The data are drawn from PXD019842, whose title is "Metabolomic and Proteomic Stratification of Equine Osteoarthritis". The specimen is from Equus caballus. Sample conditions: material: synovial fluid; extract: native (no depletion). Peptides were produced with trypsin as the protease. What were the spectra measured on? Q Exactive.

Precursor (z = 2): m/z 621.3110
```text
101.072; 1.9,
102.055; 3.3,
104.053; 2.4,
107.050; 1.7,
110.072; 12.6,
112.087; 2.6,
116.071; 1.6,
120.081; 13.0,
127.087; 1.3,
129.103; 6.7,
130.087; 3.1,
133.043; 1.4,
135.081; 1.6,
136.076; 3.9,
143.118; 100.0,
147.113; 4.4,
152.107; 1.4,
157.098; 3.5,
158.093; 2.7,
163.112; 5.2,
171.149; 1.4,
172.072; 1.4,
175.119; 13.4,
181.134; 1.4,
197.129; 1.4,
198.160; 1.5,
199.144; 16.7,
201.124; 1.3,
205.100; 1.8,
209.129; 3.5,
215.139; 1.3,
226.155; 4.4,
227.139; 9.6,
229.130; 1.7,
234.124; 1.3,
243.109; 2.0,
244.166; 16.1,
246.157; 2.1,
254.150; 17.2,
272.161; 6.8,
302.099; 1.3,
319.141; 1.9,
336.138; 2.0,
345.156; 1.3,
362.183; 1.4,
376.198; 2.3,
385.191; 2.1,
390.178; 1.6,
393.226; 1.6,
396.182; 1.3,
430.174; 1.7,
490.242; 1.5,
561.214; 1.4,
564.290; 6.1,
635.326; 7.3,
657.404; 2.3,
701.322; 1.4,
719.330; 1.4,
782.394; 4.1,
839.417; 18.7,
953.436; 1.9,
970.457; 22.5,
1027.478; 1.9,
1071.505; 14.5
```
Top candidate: [Carbamidomethyl]-ITMGFAGNFAR [probable]
Calculated monoisotopic mass: 1240.6023 Da; Explained intensity: 70%; Bond coverage: 9 of 10; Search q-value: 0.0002; Source protein: Carboxylic ester hydrolase (LOC100050685, A0A9L0SFT5); Position in protein: 481-491; Taxon: Equus caballus; Neutral mass: 1240.607 Da; Stretches of unproven order: G7-N8
Matched peaks: 104.05: imm M, 112.09: imm R-NH3, 120.08: imm F, 143.12: a1, 158.09: y1-NH3, 172.07: int GN, 175.12: y1, 229.13: y2-NH3, 243.11: int AGN, 244.17: a2, 246.16: y2, 254.15: b2-H2O, 272.16: b2, 319.14: int GNF, 336.14: int MGF, 376.20: y3-NH3, 385.19: b3-H2O, 390.18: int FAGN, 393.23: y3, 490.24: y4-NH3, 564.29: y5, 635.33: y6, 782.39: y7, 839.42: y8, 953.44: y9-NH3, 970.46: y9, 1071.51: y10